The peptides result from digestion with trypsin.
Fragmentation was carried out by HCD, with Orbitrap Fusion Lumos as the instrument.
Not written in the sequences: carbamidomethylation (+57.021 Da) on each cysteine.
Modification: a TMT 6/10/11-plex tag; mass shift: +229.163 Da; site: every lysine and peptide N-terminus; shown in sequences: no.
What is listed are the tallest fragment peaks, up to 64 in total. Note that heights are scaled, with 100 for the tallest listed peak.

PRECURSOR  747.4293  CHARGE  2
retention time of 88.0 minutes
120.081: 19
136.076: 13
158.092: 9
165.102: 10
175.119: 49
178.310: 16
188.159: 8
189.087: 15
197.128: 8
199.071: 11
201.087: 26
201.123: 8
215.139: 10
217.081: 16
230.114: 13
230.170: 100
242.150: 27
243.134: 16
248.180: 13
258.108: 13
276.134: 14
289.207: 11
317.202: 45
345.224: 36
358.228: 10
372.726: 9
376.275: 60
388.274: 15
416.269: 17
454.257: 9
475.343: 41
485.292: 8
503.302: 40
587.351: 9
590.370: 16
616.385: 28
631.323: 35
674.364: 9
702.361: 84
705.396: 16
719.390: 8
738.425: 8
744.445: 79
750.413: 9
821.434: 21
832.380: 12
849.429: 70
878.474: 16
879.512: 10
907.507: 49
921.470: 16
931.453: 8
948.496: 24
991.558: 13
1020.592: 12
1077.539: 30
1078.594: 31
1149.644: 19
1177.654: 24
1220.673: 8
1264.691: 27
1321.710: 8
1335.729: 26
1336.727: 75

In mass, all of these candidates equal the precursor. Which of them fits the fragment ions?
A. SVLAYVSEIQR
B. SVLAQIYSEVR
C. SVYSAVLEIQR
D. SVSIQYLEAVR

Final answer: D, SVSIQYLEAVR.

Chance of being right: 0.99
Assignments: 230.170 = tag ion | 744.445 = b5+ | 175.119 = y1+ | 907.507 = b6+ | 317.202 = b1+ | 503.302 = b3+ | 345.224 = y3+ | 1078.594 = y9+ | 616.385 = b4+ | 1177.654 = y10+ | 1149.644 = b8+ | 416.269 = b2+ | 878.474 = y7+ | 388.274 = a2+ | 136.076 = immonium Y | 991.558 = y8+ | 1020.592 = b7+ | 289.207 = a1+ | 879.512 = a6+ | 158.092 = y1-NH3+ | 750.413 = y6+ | 587.351 = y5+ | 738.425 = precursor-H2O++ | 485.292 = b3-H2O+ | 1220.673 = b9+
Probably mixed in: QSGEAFVELESEDDVK (3+), giving 376.275 = y1+ | 475.343 = y2+ | 590.370 = y3+ | 631.323 = b4+ | 702.361 = b5+ | 705.396 = y4+ | 849.429 = b6+ | 921.470 = y6+ | 948.496 = b7+ | 1077.539 = b8+